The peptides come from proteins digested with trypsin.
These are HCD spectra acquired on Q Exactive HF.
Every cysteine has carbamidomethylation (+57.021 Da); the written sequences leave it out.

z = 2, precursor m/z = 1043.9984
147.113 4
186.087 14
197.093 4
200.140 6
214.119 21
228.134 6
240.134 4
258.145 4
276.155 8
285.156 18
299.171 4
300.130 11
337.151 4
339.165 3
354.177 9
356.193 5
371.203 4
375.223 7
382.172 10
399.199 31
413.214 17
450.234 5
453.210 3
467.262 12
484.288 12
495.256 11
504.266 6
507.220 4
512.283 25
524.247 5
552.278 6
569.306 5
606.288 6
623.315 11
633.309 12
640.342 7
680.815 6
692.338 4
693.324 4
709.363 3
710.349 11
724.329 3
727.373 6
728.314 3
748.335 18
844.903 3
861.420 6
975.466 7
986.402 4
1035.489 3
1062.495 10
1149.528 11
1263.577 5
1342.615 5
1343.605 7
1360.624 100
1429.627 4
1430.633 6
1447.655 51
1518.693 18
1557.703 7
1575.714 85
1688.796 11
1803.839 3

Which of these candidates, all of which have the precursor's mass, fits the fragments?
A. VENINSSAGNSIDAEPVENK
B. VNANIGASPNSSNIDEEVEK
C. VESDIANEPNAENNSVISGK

Option B: VNANIGASPNSSNIDEEVEK. Totals of matched b and y ions: 1 for A, 26 for B and 1 for C.

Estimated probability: 0.99
Assigned peaks: 147.113 y1; 186.087 int(NA); 197.093 b2-NH3; 200.140 int(NI-CO); 214.119 b2; 228.134 int(NI); 258.145 y2-H2O; 276.155 y2; 285.156 b3; 299.171 int(ANI); 300.130 int(NAN); 356.193 int(ANIG); 371.203 a4; 375.223 y3; 382.172 b4-NH3; 399.199 b4; 413.214 int(NANI); 484.288 a5; 495.256 b5-NH3; 504.266 y4; 512.283 b5; 552.278 b6-NH3; 569.306 b6; 623.315 b7-NH3; 633.309 y5; 640.342 b7; 680.815 y12 2+; 709.363 b8-H2O; 710.349 b8-NH3; 724.329 y13 2+; 727.373 b8; 748.335 y6; 844.903 y16 2+; 861.420 y7; 975.466 y8; 1035.489 precursor-NH3 2+; 1062.495 y9; 1149.528 y10; 1263.577 y11; 1342.615 y12-H2O; 1343.605 y12-NH3; 1360.624 y12; 1430.633 y13-NH3; 1447.655 y13; 1518.693 y14; 1557.703 y15-H2O; 1575.714 y15; 1688.796 y16